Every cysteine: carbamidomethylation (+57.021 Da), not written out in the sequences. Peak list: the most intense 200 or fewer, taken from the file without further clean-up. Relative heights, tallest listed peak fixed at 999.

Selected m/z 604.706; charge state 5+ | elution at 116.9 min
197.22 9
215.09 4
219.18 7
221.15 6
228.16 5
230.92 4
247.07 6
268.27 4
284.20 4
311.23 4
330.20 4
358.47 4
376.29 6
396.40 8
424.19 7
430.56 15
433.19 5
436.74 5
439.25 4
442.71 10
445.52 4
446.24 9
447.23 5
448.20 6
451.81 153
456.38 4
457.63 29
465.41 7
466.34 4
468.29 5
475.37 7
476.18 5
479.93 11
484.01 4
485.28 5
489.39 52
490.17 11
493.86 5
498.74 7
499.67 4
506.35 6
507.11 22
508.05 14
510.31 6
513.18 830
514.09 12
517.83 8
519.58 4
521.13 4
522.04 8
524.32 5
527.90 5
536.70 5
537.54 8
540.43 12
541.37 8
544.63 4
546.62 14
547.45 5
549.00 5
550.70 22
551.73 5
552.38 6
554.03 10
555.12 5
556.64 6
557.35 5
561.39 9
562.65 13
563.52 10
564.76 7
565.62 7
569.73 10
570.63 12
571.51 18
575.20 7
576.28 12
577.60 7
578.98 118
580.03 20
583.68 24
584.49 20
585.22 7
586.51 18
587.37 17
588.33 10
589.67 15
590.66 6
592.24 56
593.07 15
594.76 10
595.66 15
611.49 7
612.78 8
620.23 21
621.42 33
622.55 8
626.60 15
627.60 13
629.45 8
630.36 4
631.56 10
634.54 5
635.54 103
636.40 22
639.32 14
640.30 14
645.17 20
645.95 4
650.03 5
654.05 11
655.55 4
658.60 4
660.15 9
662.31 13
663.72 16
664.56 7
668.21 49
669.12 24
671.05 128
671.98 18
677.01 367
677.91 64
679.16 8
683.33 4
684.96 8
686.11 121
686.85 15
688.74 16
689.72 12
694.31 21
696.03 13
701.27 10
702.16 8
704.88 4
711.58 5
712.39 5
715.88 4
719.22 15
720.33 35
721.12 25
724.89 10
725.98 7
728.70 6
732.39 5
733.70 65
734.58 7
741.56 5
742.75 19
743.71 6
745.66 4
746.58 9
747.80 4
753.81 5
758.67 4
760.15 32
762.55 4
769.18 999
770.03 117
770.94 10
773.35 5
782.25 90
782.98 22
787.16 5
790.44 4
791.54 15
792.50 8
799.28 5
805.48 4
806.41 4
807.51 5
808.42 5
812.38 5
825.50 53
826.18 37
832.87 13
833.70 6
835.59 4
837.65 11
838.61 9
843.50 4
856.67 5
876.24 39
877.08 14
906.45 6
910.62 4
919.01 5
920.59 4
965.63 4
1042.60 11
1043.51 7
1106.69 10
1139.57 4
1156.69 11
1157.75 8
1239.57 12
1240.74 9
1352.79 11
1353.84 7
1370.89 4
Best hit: M[+15.9949]VEGLMHDLNITIPVAIHLDHGSSFEK [50%] / MVEGLM[+15.9949]HDLNITIPVAIHLDHGSSFEK [45%]
Source protein: Fructose-bisphosphate aldolase (fba, P67477); Organism: Staphylococcus aureus
Labelled peaks for the first candidate:
ion	m/z
y14+++	513.18
y15+++	550.70
b10++ or y10++	578.98
b11++ or y11++	635.54
y12++	671.05
b6 or b12-H2O++	677.01
b12++	686.11
y13++	720.33
y14++	769.18

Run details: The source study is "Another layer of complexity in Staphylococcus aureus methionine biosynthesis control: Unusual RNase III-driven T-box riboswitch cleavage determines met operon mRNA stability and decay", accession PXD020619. The biological material was derived from Staphylococcus aureus subsp. aureus str. Newman. Protein digestion was performed with trypsin. Fragmentation mode: CID. Fragment m/z values are accurate only to about 0.5.